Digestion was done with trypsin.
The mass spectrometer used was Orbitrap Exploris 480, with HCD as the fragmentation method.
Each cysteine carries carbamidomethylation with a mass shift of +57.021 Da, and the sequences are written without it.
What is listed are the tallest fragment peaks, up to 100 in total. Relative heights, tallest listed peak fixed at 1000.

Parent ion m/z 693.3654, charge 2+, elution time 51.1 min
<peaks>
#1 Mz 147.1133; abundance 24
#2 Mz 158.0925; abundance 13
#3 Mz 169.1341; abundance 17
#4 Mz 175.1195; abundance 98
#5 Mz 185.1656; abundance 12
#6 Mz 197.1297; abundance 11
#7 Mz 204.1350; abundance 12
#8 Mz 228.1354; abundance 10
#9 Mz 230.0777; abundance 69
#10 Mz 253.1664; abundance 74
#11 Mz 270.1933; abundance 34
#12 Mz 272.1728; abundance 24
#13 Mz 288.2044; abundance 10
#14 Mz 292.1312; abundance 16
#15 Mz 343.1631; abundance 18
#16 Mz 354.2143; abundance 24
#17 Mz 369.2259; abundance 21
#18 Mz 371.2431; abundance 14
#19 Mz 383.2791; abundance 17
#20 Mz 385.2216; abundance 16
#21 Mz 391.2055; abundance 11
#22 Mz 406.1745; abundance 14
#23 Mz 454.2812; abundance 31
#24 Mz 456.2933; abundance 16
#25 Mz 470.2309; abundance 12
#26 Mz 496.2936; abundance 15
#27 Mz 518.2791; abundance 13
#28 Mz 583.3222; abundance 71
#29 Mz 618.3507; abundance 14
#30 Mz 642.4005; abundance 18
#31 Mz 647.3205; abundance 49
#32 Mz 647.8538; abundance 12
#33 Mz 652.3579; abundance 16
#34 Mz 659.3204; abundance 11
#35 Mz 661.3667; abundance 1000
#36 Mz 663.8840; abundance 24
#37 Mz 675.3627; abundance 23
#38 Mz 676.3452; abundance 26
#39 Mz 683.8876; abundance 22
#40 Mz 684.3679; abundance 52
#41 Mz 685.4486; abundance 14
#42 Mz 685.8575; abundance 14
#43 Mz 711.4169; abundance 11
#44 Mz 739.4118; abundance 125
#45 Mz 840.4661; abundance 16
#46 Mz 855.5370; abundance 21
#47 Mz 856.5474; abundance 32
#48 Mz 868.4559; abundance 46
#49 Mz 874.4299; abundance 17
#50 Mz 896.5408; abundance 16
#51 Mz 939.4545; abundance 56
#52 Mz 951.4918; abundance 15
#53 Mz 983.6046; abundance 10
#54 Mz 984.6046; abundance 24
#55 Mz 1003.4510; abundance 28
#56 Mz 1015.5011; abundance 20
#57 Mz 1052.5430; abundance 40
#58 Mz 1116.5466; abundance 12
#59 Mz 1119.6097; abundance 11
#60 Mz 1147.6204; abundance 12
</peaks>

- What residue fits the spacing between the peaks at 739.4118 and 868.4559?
  gap=129.0441; residue=glutamate (E); residue mass=129.0426

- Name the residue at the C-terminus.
  Arginine, i.e. R.

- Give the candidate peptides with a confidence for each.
  IRLPSGDEM(ox)PVR
How sure: almost certain, 99%

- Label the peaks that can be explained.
  y1-NH3 = 158.09 | y1 = 175.12 | b2-NH3 = 253.17 | b2 = 270.19 | y3-NH3 = 354.21 | y3 = 371.24 | b3 = 383.28 | y4-CH4SO = 454.28 | y4 = 518.28 | y5-CH4SO = 583.32 | y5 = 647.32 | prec-CH4SO²⁺ = 661.37 | prec-H2O²⁺ = 684.37 | a7 = 711.42 | b7 = 739.41 | a8 = 840.47 | b8 = 868.46 | y9-CH4SO = 939.45 | b9-CH4SO = 951.49 | y9 = 1003.45 | b9 = 1015.50 | y10-CH4SO = 1052.54 | y10 = 1116.55 | b11-CH4SO = 1147.62

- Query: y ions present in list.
  y1, y3, y4, y5, y9 and y10.

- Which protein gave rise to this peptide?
  Sex-specific storage-protein 1 (SP1, P09179), residues 308 to 319; the same sequence is also encoded elsewhere (other genes: 1).

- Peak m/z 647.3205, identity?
  That peak, m/z 647.3205, is y5: the last 5 residues (EMPVR), charge 1+.